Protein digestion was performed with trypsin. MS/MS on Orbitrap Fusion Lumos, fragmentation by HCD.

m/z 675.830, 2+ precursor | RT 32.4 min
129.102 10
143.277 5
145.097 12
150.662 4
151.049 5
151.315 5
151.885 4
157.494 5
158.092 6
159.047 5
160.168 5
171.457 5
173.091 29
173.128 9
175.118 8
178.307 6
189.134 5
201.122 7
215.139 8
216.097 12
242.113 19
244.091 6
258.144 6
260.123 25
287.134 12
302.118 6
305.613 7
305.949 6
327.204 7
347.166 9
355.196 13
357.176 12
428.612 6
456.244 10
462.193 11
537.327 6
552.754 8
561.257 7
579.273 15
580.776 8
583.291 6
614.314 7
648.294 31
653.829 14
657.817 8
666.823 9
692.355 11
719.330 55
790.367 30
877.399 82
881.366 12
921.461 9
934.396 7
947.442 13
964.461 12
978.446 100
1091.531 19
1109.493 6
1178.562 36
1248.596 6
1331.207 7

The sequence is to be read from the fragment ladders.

Neutral mass 1349.645 Da (precursor m/z 675.830, 2+).

The y ions, taken from the C-terminus, build up from water plus a proton (19.018):
y1 175.118: +156.100 = R
y3 347.166: +172.048 = tentatively D + G, order unknown
y4 462.193: +115.027 = D
y5 561.257: +99.064 = V
y6 648.294: +87.037 = S
y7 719.330: +71.036 = A
y8 790.367: +71.037 = A
y9 877.399: +87.032 = S
y10 978.446: +101.047 = T
y11 1091.531: +113.085 = L/I
y12 1178.562: +87.031 = S
MH+ exceeds the last y ion by 172.09, corresponding to tentatively A + T, order unknown

b fragments, read from the N-terminus, starting with one proton (1.007):
b2 173.091: +172.084 = tentatively A + T, order unknown
b3 260.123: +87.032 = S

That gives <172.084>SLTSAASVD<172.048>R; these steps do not settle the rest. L stands for leucine or isoleucine, which have the same mass.

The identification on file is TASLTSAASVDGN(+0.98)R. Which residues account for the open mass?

TA weighs 172.085, for the gap of 172.084.
GN(+0.98) weighs 172.048, for the gap of 172.048.
Its calculated mass is 1349.642 Da, and the precursor gives 1349.645.

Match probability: 95%
Peak identities:
ion	m/z
a2	145.097
y1-17	158.092
b2	173.091
SL-28 internal	173.128
y1	175.118
SL internal	201.122
LT internal	215.139
b3-18	242.113
ASV internal	258.144
b3	260.123
y3	347.166
b4-18	355.196
b5-18	456.244
y4	462.193
y5	561.257
y12-18^2	580.776
b7-18	614.314
y6	648.294
p-18^2	666.823
y7	719.330
y8	790.367
y9	877.399
y10	978.446
y11	1091.531
y12	1178.562